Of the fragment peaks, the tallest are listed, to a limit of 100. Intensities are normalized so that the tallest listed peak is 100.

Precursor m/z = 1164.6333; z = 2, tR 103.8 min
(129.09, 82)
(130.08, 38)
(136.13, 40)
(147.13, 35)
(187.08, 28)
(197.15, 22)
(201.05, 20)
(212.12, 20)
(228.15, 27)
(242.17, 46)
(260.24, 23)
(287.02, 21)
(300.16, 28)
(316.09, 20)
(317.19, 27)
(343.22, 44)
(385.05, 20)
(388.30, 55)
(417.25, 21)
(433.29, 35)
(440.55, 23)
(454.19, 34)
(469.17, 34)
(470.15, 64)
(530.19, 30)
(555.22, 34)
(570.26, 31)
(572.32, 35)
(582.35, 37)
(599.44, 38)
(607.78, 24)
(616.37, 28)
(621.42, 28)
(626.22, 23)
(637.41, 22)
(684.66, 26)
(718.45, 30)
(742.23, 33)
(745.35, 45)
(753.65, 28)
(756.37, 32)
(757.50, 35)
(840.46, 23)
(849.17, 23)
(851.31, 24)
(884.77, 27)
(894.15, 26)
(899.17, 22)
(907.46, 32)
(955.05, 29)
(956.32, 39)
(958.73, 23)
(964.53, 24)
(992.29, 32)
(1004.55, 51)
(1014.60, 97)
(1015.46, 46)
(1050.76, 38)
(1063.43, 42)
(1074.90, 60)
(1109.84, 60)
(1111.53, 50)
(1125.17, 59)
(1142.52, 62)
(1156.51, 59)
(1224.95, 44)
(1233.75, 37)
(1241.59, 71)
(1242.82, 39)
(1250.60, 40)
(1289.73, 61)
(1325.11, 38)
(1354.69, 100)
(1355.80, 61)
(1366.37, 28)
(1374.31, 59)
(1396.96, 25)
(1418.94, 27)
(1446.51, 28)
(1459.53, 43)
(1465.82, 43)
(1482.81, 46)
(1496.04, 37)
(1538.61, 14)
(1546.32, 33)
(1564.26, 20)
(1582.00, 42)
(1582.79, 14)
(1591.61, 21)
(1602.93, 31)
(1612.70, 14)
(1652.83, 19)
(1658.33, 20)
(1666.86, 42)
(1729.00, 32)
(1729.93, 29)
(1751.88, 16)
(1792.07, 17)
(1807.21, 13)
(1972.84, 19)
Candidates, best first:
1) SIDNGIFVQLVQGNSPASLAGLK: very high
Modified residues: none | Theoretical neutral mass: 2327.2485 Da | Error: +1.5 ppm | Matched intensity: 33% | Bond coverage: 14 of 22 | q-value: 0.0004 | Protein: MGC81274 protein (sdcbp.L, Q66JA3) | Protein positions: 128-150 | Protein's organism: Xenopus laevis | Precursor neutral mass: 2327.252 Da
Peak annotations: y14 = 1354.69, y11 = 1014.60, y1-H2O = 129.09, y13 = 1241.59, b5-NH3 = 470.15, y12 = 1142.52, y14 M+1 = 1355.80, y4 = 388.30, y11 M+1 = 1015.46, y2-H2O = 242.17, y15 = 1482.81, y16 = 1582.00, b6-H2O = 582.35, y1 = 147.13, b5-H2O = 469.17, y15²⁺ = 742.23, y8 = 756.37, y17 = 1729.00, y17 M+1 = 1729.93, y3-NH3 = 300.16, y13²⁺ = 621.42, y3 = 317.19, y2 = 260.24, b3 = 316.09, b2 = 201.05, b16-NH3 = 1652.83

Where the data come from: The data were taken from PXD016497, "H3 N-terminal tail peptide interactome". Source organism: Xenopus laevis. Sample conditions: material: egg extract; extract: biotinylated H3.3 N-terminal tail peptide pull-down, streptavidin beads. The digestion used trypsin. Instrument: Orbitrap Fusion; fragmentation: HCD. Fragments were measured at unit resolution, so match them within 0.5 m/z.